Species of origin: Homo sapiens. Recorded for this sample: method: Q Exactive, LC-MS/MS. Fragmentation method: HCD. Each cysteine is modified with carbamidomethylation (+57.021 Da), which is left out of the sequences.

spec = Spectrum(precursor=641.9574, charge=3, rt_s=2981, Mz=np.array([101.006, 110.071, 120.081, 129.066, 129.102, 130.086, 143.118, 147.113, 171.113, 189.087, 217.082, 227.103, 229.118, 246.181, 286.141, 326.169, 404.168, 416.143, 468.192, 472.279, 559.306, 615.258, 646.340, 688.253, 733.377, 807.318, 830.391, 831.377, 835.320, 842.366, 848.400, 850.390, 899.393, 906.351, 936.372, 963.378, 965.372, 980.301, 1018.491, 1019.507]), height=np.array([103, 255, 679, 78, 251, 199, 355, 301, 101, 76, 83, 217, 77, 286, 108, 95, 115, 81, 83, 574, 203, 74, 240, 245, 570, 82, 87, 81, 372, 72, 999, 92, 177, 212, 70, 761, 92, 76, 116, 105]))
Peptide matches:
- MM[Oxidation]HGGTGFAGIDSSSPEVK: tentative
- M[Oxidation]MHGGTGFAGIDSSSPEVK: tentative
The site of the modification is ambiguous.
From protein: Poly(rC)-binding protein 1 (PCBP1, Q15365)
Location: 250-268
Organism: Homo sapiens
Precursor neutral mass: 1922.850 Da
Explained peaks for the leading candidate: immonium H at 110.071, immonium F at 120.081, int. AG at 129.066, y1-H2O at 129.102, y1-NH3 at 130.086, int. GI-CO at 143.118, y1 at 147.113, int. GI at 171.113, int. PE at 227.103, int. ID at 229.118, y2 at 246.181, int. GID at 286.141, int. PEV at 326.169, b3 at 416.143, y4 at 472.279, y5 at 559.306, y6 at 646.340, b7 at 688.253, y7 at 733.377, y8-H2O at 830.391, y8-NH3 at 831.377, b8 at 835.320, y8 at 848.400, b9 at 906.351, b10 at 963.378, y10 at 1018.491